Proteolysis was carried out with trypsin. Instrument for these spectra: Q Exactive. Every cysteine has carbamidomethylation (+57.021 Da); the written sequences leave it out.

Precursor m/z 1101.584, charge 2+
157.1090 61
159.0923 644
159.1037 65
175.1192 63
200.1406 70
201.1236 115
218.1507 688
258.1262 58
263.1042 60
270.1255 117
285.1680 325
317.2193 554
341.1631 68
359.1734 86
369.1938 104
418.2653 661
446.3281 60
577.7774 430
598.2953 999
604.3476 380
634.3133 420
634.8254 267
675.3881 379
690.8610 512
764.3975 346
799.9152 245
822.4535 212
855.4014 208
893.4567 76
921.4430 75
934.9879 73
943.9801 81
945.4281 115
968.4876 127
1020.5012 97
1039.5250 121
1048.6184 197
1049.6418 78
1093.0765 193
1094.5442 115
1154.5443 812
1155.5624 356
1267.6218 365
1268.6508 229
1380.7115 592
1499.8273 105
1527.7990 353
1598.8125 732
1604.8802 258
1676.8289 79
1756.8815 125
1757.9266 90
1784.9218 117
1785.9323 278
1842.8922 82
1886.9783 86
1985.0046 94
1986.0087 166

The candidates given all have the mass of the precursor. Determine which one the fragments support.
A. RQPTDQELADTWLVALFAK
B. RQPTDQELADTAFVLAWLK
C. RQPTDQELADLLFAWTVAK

Which one? C, RQPTDQELADLLFAWTVAK.

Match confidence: 99%
Peak labels: 159.0923 is imm. W, 200.1406 is y2-H2O, 201.1236 is y2-NH3, 218.1507 is y2, 258.1262 is int(AW), 285.1680 is b2, 317.2193 is y3, 341.1631 is int(AWT-H2O), 359.1734 is int(AWT), 418.2653 is y4, 577.7774 is b10^2, 598.2953 is b5, 604.3476 is y5, 634.3133 is b11^2, 675.3881 is y6, 690.8610 is b12^2, 764.3975 is b13^2, 799.9152 is b14^2, 822.4535 is y7, 855.4014 is b7, 968.4876 is b8, 1039.5250 is b9, 1048.6184 is y9, 1093.0765 is p-NH3^2, 1154.5443 is b10, 1267.6218 is b11, 1380.7115 is b12, 1527.7990 is b13, 1598.8125 is b14, 1604.8802 is y14, 1784.9218 is b15, 1985.0046 is b17, 1986.0087 is b17 isotope